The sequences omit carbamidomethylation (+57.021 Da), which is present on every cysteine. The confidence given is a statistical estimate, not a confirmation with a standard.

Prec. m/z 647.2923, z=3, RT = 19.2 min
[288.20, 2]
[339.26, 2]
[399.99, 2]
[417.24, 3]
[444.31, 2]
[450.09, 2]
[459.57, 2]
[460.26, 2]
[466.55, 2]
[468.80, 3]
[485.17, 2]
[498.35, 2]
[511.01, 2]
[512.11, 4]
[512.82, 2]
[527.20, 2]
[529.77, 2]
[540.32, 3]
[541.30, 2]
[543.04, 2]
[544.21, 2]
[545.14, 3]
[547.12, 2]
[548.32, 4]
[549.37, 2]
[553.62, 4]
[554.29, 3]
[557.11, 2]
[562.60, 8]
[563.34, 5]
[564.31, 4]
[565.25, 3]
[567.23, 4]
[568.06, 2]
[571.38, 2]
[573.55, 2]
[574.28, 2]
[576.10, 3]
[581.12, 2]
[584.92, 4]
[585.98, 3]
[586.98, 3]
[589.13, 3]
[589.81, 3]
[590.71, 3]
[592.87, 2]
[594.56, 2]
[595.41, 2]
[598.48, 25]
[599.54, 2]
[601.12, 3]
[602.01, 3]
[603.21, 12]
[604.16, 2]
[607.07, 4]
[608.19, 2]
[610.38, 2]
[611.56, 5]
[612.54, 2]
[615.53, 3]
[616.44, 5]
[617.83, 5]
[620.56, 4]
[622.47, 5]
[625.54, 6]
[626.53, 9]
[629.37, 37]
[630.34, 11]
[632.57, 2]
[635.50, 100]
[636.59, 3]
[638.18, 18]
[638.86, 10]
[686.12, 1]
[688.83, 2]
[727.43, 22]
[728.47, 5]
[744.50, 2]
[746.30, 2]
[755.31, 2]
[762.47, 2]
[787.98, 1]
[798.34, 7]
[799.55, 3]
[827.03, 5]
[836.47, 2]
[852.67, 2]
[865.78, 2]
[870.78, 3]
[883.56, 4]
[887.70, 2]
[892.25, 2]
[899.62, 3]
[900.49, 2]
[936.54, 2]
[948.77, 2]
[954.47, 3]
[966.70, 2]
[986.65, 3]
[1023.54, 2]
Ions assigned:
mz,ion
417.24,y3
562.60,b11-H2O++
598.48,b12-H2O++
629.37,y11-H2O++
638.18,y11++
727.43,y5
728.47,y5 isotope
798.34,y6
954.47,b9
Candidate peptides:
1. VTM[Oxidation]TTDTSTSTAYM[Oxidation]ELR	99%
Mods: oxidation on M3 and oxidation on M14; Calculated monoisotopic mass: 1938.8551 Da; Matched intensity: 26%; Bonds covered: 5 of 16; Source protein: Immunoglobulin heavy variable 1-18 (IGHV1-18, A0A0C4DH31); Residues: 87-103; Observed mass: 1938.855 Da

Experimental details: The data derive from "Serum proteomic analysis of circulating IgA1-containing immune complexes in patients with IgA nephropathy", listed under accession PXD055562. This one is from Homo sapiens. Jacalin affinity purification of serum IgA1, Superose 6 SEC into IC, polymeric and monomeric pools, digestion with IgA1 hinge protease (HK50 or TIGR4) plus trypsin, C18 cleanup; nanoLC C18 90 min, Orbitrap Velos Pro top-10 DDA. Conditions of this sample: material: blood serum. Cleaved with trypsin. The instrument used was LTQ Orbitrap Velos. Low-resolution MS/MS; allow 0.5 m/z on fragment masses.